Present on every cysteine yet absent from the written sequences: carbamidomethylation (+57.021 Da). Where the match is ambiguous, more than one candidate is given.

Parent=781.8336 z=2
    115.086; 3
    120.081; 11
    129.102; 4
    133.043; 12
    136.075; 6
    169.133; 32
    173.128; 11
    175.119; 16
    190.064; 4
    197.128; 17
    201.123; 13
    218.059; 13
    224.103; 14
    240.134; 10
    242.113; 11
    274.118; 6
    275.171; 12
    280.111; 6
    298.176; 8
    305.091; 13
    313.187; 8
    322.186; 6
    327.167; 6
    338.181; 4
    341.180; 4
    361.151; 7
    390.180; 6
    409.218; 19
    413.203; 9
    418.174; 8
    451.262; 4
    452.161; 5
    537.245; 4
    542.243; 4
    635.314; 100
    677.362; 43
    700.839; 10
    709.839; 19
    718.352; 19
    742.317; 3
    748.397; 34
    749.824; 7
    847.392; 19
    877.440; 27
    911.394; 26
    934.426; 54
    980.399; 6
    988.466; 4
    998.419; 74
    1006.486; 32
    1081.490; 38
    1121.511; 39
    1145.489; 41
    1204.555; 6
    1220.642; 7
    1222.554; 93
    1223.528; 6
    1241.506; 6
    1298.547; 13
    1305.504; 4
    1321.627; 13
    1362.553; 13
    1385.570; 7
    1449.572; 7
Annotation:
635.31 y(5)
998.42 y(8)
934.43 y(8)-CH4SO
1145.49 y(9)
1081.49 y(9)-CH4SO
911.39 y(7)
409.22 y(3)
718.35 y(6)-CH4SO
847.39 y(7)-CH4SO
175.12 y(1)
201.12 b(2)
1298.55 y(11)-CH4SO
305.09 int SGC
1362.55 y(11)
133.04 imm C(cam)
173.13 a(2)
120.08 imm F
240.13 b(3)-H2O
418.17 b(4)
1385.57 y(12)-CH4SO
1449.57 y(12)
322.19 y(2)
390.18 a(4)
980.40 y(8)-H2O
452.16 int SGCF
1305.50 y(10)
What it could be:
#1 LSGCFSEM(+15.99)PESFR (confidence 0.99)
Modifications: oxidation on M8
Mass error: -0.9 ppm
Backbone bonds with an ion: 10 of 12
Neutral mass: 1561.653 Da

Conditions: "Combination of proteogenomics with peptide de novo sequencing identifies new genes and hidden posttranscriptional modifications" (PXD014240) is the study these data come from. The sample originates from Sordaria macrospora. The enzyme used for digestion was trypsin.